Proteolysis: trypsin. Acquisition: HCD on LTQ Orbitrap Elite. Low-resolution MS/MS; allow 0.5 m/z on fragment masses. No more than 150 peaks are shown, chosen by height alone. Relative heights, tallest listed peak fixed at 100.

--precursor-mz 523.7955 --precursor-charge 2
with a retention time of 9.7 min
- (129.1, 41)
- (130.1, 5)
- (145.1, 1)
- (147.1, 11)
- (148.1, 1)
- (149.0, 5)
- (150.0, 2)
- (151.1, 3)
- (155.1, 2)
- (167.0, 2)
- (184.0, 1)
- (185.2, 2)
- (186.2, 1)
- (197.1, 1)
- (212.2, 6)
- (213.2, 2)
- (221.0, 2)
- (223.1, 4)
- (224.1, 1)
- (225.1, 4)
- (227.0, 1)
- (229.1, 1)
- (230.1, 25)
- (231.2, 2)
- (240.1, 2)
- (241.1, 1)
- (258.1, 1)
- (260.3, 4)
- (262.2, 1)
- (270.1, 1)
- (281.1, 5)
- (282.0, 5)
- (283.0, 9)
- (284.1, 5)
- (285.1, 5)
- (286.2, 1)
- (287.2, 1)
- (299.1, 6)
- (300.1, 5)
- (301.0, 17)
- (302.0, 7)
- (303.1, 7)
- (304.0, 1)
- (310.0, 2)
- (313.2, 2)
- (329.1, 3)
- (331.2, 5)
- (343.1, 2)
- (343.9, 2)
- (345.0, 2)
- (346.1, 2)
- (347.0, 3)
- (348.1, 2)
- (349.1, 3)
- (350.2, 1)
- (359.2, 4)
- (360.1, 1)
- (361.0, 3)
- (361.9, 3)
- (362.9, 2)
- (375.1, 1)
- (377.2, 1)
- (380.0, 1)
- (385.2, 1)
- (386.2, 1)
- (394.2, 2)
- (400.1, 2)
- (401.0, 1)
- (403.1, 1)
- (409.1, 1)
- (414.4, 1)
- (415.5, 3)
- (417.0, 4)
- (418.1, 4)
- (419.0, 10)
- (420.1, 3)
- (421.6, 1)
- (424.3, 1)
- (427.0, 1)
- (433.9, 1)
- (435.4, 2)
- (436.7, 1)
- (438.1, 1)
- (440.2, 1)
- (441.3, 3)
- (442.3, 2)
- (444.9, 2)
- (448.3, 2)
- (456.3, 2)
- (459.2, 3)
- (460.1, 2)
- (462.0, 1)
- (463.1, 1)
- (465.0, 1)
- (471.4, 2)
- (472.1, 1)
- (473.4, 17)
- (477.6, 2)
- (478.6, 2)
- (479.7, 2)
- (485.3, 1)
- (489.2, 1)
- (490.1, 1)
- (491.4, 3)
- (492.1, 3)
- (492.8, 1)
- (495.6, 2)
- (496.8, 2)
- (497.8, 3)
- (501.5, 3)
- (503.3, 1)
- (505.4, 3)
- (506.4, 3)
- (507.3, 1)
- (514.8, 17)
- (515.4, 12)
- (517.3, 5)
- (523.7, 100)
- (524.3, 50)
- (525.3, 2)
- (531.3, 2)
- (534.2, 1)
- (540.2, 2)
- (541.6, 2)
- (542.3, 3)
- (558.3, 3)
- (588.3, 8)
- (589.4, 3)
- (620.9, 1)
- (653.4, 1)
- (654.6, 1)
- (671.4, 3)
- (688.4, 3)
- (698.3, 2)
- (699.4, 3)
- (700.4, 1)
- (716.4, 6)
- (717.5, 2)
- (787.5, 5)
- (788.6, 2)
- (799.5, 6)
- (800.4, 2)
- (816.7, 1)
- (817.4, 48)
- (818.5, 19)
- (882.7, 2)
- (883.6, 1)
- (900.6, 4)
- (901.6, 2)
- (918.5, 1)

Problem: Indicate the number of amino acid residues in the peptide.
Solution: Its length is 10 residues.

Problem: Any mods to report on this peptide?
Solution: Negative.

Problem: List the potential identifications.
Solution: TKTQGGDVIK - 0.99

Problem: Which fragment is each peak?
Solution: 129.1: y(1)-H2O+, 147.1: y(1)+, 212.2: b(2)-H2O+, 230.1: b(2)+, 260.3: y(2)+, 313.2: b(3)-H2O+, 331.2: b(3)+, 359.2: y(3)+, 360.1: y(3)+ isotope, 441.3: b(4)-H2O+, 459.2: b(4)+, 473.4: y(9)++, 514.8: parent-H2O++, 531.3: y(5)+, 588.3: y(6)+, 589.4: y(6)+ isotope, 688.4: b(7)+, 716.4: y(7)+, 717.5: y(7)+ isotope, 787.5: b(8)+, 788.6: b(8)+ isotope, 799.5: y(8)-H2O+, 817.4: y(8)+, 818.5: y(8)+ isotope, 900.6: b(9)+, 901.6: b(9)+ isotope

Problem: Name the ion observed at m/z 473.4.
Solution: The peak at m/z 473.4 is y(9)++: the last 9 residues (KTQGGDVIK), charge 2+.

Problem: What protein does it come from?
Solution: ABC transporter related (Ccel_2909, B8I8A3, Ruminiclostridium cellulolyticum), residues 342 to 351.

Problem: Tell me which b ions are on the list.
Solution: b2, b3, b4, b7, b8 and b9.

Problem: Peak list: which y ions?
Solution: y1, y2, y3, y5, y6, y7, y8 and y9.